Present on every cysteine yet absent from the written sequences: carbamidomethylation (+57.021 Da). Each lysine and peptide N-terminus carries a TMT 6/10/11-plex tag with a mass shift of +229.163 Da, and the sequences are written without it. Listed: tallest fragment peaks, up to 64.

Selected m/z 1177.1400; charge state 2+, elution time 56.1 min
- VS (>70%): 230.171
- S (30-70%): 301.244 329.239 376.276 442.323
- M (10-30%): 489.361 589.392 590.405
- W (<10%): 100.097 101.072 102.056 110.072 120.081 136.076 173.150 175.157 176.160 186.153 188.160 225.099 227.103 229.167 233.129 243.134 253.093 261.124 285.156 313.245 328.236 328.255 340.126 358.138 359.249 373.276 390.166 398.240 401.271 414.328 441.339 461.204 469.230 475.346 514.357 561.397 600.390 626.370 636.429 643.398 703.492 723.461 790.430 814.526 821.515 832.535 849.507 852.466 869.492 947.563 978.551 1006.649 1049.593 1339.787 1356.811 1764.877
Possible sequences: {"VIFPYEAQNDDELTIK": "confident"}
Mods: only the fixed ones
Calculated mass: 2352.2619 Da
Intensity explained: 80%
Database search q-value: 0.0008
Protein match: SH3 domain-containing kinase-binding protein 1 (Sh3kbp1, Q8R550)
Taxon: Mus musculus
Residues the ladder does not order: P4-Y5, Q8-D10
Peaks accounted for:
mz,ion
101.072,immonium Q
102.056,immonium E
120.081,immonium F
136.076,immonium Y
230.171,whole tag
233.129,internal PY-CO
243.134,internal EL
261.124,internal PY
301.244,a1
329.239,b1
358.138,internal QND
359.249,y1-NH3
376.276,y1
390.166,internal PYE
414.328,a2
442.323,b2
461.204,internal PYEA
489.361,y2
561.397,a3
589.392,b3
590.405,y3
703.492,y4
814.526,y5-H2O
821.515,a5
832.535,y5
849.507,b5
947.563,y6
978.551,b6
1049.593,b7
1764.877,y13

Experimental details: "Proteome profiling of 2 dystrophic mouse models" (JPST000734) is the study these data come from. The analysed material came from Mus musculus. Sample details: strain: C57BL/6 background; material: tibialis anterior muscle; health: mixed: healthy and Duchenne muscular dystrophy models; multiplexed genotypes: wild type, mdx, mdx52 (3 mice each); fraction: IEF fraction 18. Enzymatic digestion was performed using trypsin. Spectra were recorded on Q Exactive using HCD fragmentation.